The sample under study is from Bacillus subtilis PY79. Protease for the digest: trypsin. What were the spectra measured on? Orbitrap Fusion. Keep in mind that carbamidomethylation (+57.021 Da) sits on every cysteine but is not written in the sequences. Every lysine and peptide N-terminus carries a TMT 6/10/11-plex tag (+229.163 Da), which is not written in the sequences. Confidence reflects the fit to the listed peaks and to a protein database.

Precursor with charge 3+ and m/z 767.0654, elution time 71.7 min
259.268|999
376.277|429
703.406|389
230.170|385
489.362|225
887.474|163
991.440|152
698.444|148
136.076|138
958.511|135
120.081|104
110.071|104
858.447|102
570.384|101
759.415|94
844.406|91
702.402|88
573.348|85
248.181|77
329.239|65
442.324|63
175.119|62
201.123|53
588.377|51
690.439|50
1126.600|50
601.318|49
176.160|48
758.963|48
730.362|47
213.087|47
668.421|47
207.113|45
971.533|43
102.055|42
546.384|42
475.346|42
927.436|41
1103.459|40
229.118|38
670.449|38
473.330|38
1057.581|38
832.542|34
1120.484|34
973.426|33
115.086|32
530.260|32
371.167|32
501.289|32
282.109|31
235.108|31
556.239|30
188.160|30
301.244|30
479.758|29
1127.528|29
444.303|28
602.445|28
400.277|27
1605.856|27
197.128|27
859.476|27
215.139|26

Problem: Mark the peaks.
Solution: 376.277 y_1+ +K | 489.362 y_2+ +I | 602.445 y_3+ +I | 832.542 y_5+ +ET | 601.318 b_3+ +QQD | 730.362 b_4+ +E | 844.406 b_5+ +N | 991.440 b_6+ +M(ox) | 1120.484 b_7+ +E | 927.436 b_6-CH4SO+ | 973.426 b_6-H2O+ | 1103.459 b_7-NH3+ | 1127.528 b_8-CH4SO+ | 102.055 imm. E | 136.076 imm. Y | 230.170 intact tag

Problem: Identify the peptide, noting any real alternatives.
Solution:
1. QQDENM(ox)EALYETIIK | 99%